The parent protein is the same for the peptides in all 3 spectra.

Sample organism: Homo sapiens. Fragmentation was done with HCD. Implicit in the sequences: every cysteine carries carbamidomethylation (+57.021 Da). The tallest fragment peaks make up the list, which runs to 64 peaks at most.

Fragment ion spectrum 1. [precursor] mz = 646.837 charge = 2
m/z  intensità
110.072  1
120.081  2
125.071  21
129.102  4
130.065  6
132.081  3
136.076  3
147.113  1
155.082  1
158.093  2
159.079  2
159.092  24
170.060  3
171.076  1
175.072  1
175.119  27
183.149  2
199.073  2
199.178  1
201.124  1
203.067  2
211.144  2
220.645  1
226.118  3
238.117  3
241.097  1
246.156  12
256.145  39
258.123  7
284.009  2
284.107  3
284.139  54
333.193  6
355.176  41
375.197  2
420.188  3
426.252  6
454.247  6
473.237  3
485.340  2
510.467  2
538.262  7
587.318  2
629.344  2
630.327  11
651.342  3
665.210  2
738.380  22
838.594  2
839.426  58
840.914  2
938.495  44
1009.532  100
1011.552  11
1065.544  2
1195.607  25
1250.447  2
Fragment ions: 136.08 = immonium Y | 158.09 = y1-NH3 | 159.09 = immonium W | 175.12 = y1 | 201.12 = internal VT | 246.16 = y2 | 256.15 = a2 | 258.12 = internal WA | 284.14 = b2 | 355.18 = b3 | 375.20 = y3 | 426.25 = a4 | 454.25 = b4 | 538.26 = y4 | 651.34 = y5 | 738.38 = y6 | 839.43 = y7 | 938.50 = y8 | 1009.53 = y9 | 1195.61 = y10
Matches:
#1 PWAVTSLYEAR [high]

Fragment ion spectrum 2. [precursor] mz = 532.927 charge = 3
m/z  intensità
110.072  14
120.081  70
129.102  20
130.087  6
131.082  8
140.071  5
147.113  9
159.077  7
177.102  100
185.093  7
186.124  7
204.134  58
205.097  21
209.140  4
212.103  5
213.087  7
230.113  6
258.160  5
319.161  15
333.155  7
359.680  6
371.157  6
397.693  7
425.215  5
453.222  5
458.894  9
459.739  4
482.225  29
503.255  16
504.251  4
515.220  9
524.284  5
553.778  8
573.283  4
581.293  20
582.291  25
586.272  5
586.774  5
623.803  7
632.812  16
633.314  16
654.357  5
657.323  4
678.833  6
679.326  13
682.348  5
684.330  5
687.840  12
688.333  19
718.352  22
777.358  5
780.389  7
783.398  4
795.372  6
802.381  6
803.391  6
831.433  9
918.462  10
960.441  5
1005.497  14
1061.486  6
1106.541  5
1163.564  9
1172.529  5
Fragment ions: 110.07 = immonium H | 120.08 = immonium F | 129.10 = y1-H2O | 130.09 = y1-NH3 | 131.08 = internal TG-CO | 147.11 = y1 | 159.08 = internal TG | 177.10 = a2 | 186.12 = y2-H2O | 204.13 = y2 | 205.10 = b2 | 212.10 = internal QT-H2O | 230.11 = internal QT | 319.16 = y3 | 333.16 = b3 | 359.68 = y6++ | 425.22 = internal SSLH | 459.74 = y8++ | 482.23 = y4 | 503.26 = y9++ | 553.78 = y10++ | 573.28 = y11-H2O++ | 581.29 = y5 | 582.29 = y11++ | 623.80 = y12-H2O++ | 632.81 = y12++ | 633.31 = y12++ isotope | 687.84 = y13-H2O++ | 688.33 = y13-NH3++ | 718.35 = y6 | 831.43 = y7 | 918.46 = y8 | 1005.50 = y9 | 1106.54 = y10 | 1163.56 = y11
Matches:
#1 GFQTGTSSLHVYDGK [high]

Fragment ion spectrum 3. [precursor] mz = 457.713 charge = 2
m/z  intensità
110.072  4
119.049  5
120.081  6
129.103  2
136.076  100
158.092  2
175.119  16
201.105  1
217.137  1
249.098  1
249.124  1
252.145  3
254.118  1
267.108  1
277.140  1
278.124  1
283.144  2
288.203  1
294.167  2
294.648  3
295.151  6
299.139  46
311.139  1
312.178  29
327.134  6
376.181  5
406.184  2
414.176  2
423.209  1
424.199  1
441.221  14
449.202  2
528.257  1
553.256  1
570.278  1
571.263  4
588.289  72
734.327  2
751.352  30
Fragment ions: 110.07 = immonium H | 120.08 = immonium F | 136.08 = immonium Y | 158.09 = y1-NH3 | 175.12 = y1 | 249.10 = internal EH-H2O | 267.11 = internal EH | 283.14 = internal YF-CO | 294.17 = y2-H2O | 294.65 = y4++ | 295.15 = y2-NH3 | 299.14 = a2 | 311.14 = internal YF | 312.18 = y2 | 327.13 = b2 | 376.18 = y5++ | 414.18 = internal FEH | 423.21 = y3-H2O | 424.20 = y3-NH3 | 441.22 = y3 | 449.20 = p-NH3++ | 570.28 = y4-H2O | 571.26 = y4-NH3 | 588.29 = y4 | 734.33 = y5-NH3 | 751.35 = y5
Matches:
#1 YYFEHR [high]

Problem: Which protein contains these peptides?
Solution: Cholinesterase (BCHE, P06276).

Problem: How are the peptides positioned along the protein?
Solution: GFQTGTSSLHVYDGK (145-159), PWAVTSLYEAR (258-268), YYFEHR (447-452).

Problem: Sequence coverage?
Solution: Coverage: 32 of 602 residues, 5%.